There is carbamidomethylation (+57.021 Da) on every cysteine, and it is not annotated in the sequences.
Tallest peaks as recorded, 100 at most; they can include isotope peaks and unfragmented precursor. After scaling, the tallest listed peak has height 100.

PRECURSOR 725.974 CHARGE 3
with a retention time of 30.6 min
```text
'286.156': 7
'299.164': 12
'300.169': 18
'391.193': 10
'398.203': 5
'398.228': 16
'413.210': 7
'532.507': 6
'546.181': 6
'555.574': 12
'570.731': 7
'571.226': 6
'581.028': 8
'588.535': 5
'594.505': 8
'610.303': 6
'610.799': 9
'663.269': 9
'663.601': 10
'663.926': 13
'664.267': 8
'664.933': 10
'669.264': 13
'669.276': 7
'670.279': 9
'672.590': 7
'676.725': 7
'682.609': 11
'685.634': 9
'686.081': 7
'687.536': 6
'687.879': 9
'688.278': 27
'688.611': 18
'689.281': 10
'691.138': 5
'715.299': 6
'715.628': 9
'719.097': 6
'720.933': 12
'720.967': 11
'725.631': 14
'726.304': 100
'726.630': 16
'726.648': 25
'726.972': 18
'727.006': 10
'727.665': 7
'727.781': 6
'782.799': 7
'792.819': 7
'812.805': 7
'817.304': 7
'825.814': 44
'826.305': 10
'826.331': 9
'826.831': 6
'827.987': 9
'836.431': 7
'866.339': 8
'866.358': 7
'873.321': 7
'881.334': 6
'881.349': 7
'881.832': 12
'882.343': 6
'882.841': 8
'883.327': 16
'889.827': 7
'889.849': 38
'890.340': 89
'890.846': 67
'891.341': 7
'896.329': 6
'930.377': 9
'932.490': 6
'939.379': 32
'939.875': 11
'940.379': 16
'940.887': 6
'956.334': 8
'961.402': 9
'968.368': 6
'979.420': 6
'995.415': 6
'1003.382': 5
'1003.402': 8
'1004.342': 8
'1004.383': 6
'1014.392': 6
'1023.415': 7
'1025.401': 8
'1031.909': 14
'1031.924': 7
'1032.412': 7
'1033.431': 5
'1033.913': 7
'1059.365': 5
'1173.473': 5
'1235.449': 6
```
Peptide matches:
- IGQVQSYMEHHCNNSTDR (fairly high)
PTMs: only the fixed ones
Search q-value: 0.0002
Fragment ions: y(3) (391.193), internal GQVQ (413.210), y(9)++ (570.731), y(16)+++ (669.276), y(13)-NH3++ (817.304), y(13)++ (825.814), y(7) (866.339), y(14)-NH3++ (881.334), y(14)-NH3++ M+1 (881.832), y(14)++ (889.849), y(15)-H2O++ (930.377), y(15)++ (939.379), y(15)++ M+1 (939.875), y(15)++ M+2 (940.379), y(15)++ M+3 (940.887), y(8) (1003.402), y(17)-NH3++ (1023.415), y(17)++ (1031.924)

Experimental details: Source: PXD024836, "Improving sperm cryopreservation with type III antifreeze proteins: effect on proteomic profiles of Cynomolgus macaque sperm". Recorded for this sample: organism: Macaca fascicularis; material: sperm. Protease used: trypsin. Instrument of acquisition: timsTOF Pro.